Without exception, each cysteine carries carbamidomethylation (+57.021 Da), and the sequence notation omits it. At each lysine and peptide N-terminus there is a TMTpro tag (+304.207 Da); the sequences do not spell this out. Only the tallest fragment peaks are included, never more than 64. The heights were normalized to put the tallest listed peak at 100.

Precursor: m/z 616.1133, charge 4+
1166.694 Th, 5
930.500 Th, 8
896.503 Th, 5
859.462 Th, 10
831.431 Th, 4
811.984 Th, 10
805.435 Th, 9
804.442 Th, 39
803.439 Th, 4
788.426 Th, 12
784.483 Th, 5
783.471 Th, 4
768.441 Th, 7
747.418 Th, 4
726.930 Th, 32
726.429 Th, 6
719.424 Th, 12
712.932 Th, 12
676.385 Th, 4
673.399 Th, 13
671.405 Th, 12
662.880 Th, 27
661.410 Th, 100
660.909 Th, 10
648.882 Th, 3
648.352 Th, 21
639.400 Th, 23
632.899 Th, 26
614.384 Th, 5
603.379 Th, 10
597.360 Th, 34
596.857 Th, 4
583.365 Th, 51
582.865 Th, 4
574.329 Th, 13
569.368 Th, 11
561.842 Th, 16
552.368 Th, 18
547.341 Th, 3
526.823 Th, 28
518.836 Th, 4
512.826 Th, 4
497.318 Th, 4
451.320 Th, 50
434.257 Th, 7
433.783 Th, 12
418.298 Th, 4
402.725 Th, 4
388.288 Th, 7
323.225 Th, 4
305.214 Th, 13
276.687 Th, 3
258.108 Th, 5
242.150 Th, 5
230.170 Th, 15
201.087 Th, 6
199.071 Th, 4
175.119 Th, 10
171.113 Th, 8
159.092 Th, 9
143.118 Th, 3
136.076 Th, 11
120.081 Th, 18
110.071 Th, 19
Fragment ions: y1 +K (451.320); y2 +T (552.368); y2^2 (276.687); y3 +S (639.400); y4 +E (768.441); y6 +GA (896.503); b2^2 +KE (433.783); b3^2 +W (526.823); b4^2 +L (583.365); b5^2 +V (632.899); b6^2 +G (661.410); b7^2 +M (726.930); b8^2 +L (783.471); b9^2 +G (811.984); int(LG-CO) (143.118); int(LG) (171.113); int(AE) (201.087); int(LGA) (242.150); int(GAE) (258.108); immonium W (159.092); tag ion (305.214)
Match: KEWLVGMLGAESTK, high, 99%
Modified residues: only the fixed ones
Monoisotopic mass: 2460.4232 Da
Precursor error: +0.4 ppm
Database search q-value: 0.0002
Protein match: DNA topoisomerase 2-beta (TOP2B, Q02880)
Protein positions: 1055-1068
Taxon: Homo sapiens

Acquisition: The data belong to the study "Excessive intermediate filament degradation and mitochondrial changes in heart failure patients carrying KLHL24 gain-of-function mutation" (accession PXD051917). The material is from Homo sapiens. Protease used: trypsin. These are HCD spectra acquired on Orbitrap Exploris 480.